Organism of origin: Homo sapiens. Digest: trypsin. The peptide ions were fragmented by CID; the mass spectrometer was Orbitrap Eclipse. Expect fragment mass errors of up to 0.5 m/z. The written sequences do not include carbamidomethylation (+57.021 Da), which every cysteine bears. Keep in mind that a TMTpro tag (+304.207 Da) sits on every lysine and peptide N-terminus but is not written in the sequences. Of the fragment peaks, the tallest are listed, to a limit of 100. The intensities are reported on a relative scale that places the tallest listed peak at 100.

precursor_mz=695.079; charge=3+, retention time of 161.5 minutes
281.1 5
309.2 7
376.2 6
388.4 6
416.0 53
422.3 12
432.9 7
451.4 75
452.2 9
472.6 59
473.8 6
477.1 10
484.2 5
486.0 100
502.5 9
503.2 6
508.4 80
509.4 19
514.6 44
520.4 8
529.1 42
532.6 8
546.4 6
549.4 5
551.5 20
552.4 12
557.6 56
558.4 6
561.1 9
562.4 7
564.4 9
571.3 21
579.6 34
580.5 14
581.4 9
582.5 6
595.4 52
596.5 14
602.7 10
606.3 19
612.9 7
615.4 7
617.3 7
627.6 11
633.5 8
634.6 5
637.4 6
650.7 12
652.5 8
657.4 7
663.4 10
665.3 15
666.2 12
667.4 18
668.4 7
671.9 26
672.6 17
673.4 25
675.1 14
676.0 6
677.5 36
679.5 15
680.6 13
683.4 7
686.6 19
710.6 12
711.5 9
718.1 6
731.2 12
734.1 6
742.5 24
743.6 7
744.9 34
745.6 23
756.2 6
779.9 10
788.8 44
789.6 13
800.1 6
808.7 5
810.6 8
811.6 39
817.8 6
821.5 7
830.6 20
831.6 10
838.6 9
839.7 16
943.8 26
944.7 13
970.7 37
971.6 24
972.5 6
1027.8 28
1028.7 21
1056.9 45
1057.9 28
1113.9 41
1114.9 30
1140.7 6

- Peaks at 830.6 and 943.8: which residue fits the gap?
  The peaks are 113.2 apart, matching leucine or isoleucine (L/I) with residue mass 113.1.

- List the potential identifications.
  GQIQVILGPMFSGK
ID confidence: near certain, 99%

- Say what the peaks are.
  451.4  y1 +K
508.4  y2 +G
595.4  y3 +S
742.5  y4 +F
970.7  y6 +PM
486.0  y6 2+
1027.8  y7 +G
514.6  y7 2+
1140.7  y8 +L
627.6  y9 2+ +I
830.6  b5
943.8  b6 +I
1056.9  b7 +L
529.1  b7 2+
1113.9  b8 +G
557.6  b8 2+
606.3  b9 2+ +P
671.9  b10 2+ +M
744.9  b11 2+ +F
788.8  b12 2+ +S
452.2  y1 M+1
509.4  y2 M+1
596.5  y3 M+1
743.6  y4 M+1
831.6  b5 M+1
944.7  b6 M+1
971.6  y6 M+1
1028.7  y7 M+1
1057.9  b7 M+1
1114.9  b8 M+1

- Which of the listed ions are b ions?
  b5, b6, b7, b8, b9, b10, b11 and b12.

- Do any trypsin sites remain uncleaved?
  No missed cleavages.